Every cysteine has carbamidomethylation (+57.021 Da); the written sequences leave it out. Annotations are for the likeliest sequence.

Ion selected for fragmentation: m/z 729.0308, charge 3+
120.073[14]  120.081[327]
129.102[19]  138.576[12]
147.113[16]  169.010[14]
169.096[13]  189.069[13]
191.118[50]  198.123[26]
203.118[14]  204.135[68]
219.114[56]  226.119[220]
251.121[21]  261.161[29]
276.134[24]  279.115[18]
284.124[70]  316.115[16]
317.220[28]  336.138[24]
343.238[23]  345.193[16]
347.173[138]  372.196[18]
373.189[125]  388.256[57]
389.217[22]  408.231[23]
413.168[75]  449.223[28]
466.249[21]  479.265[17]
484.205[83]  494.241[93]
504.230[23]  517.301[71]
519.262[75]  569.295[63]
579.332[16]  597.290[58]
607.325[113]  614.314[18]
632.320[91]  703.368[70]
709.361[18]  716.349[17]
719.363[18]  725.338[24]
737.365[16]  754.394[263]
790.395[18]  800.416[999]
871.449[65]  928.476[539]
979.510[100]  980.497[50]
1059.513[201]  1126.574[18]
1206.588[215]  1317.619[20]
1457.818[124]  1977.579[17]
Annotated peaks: y8+ (800.416) | y10+ (928.476) | imm F (120.081) | b6+ (754.394) | int PQ (226.119) | y12+ (1206.588) | y11+ (1059.513) | b3+ (347.173) | int FPQ (373.189) | b5+ (607.325) | b8+ (979.510) | b4+ (494.241) | y6+ (632.320) | int PADEA (484.205) | int PADE (413.168) | y5+ (517.301) | y7+ (703.368) | int PAD (284.124) | y2+ (204.135) | y9+ (871.449) | int PADEAL (597.290) | y4+ (388.256) | b2+ (219.114) | a2+ (191.118) | int FL (261.161) | y3+ (317.220) | int PQ-CO (198.123) | int QF (276.134) | int FMG (336.138) | int FLF (408.231) | int PQFM (504.230) | int QFL (389.217) | int FM-CO (251.121) | a4+ (466.249) | y13-NH3+ (1317.619) | y1-H2O+ (129.102) | y6-H2O+ (614.314) | b9+ (1126.574) | int FM (279.115) | y14++ (716.349) | y1+ (147.113) | int ADE (316.115) | b6-NH3+ (737.365) | a5+ (579.332) | int MG (189.069) | int AP (169.096)
Proposed sequence: FAQFLFPQFMGAPADEALGK, probability 99%
Molecular formula: C104H149N23O27S | Monoisotopic mass: 2184.0714 Da | Precursor error: -0.4 ppm | Matched intensity: 89% | Cleavages seen: 17 of 19 | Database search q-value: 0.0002 | Protein match: Uncharacterized protein LOC113496731 (LOC113496731, A0A7E5VU32) | Taxon: Trichoplusia ni | Observed mass: 2184.071 Da | Residues whose order the peaks leave open: F1-A2, P7-Q8

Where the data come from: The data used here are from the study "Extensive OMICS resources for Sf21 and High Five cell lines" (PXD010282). Species listed for the study: Spodoptera frugiperda and Trichoplusia ni. The sample: strain: High Five; material: cells; extract: tryptic peptides, high pH reversed-phase prefractionated; method: MaxQuant Andromeda peak list, HCD FTMS. Peptides were generated by digestion with trypsin. Fragment peaks have been charge-reduced to 1+ wherever their charge could be determined.